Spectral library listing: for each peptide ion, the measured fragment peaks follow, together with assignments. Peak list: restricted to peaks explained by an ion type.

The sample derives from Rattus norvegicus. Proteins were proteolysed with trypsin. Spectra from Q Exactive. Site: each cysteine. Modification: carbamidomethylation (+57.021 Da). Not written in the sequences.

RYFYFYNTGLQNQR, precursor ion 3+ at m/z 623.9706
87.056	15	immonium N
120.081	81	immonium F
136.076	100	immonium Y
175.119	37	y1
417.221	11	y3
545.278	19	y4
630.305	29	b4
715.384	35	y6
749.376	22	a5
777.370	47	b5
816.423	16	y7
913.453	20	y8-17
940.423	12	b6
1076.523	12	y9-17
How sure: 99%